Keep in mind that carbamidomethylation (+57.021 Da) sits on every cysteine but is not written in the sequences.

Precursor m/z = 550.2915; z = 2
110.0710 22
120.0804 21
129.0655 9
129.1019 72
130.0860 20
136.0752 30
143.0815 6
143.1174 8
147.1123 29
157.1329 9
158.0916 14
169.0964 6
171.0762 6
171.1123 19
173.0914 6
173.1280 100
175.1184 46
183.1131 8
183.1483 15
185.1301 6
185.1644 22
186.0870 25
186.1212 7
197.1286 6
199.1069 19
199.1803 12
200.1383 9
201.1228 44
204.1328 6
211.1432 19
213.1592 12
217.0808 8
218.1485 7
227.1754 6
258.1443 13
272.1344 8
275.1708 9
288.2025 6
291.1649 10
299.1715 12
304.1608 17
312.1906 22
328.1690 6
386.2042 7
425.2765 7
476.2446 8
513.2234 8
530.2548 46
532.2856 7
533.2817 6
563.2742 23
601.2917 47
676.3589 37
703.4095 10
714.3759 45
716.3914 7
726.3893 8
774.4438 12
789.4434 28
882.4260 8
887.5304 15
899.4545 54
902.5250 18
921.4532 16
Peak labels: y1 at 175.1184, y2 at 304.1608, y4 at 530.2548, y5 at 601.2917, y6 at 714.3759, y8 at 899.4545, b2 at 201.1228, b3 at 258.1443, b4 at 386.2042, y1-NH3 at 158.0916, y4-NH3 at 513.2234, y8-NH3 at 882.4260, b2-H2O at 183.1131, a2 at 173.1280, int(LGQ) at 299.1715
Leading candidate: SLGQLAPEER (99%)
PTMs: none
Chemical formula: C46H78N14O17
Precursor mass error: +1.4 ppm
Intensity explained: 40%
Bonds covered: 7 of 9
Precursor neutral mass: 1098.568 Da
Residues the ladder does not order: S1-L2, P7-E8
Likely also present: TPLIISGQSGK, charge 2, m/z 550.82; its peaks: y1 at 147.1123, b2 at 199.1069, y2 at 204.1328, y3 at 291.1649, b3 at 312.1906, b4 at 425.2765, y5 at 476.2446, y6 at 563.2742, y7 at 676.3589, y8 at 789.4434, y9 at 902.5250

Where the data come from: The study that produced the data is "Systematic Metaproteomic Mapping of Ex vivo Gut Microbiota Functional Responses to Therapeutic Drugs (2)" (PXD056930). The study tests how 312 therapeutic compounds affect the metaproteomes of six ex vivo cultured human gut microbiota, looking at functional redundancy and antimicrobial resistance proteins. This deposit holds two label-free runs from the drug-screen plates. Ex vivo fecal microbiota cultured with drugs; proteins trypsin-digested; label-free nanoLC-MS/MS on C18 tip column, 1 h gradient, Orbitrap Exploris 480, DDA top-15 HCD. Protease for the digest: trypsin. The fragmentation method was HCD, and the measurements were made on Orbitrap Exploris 480.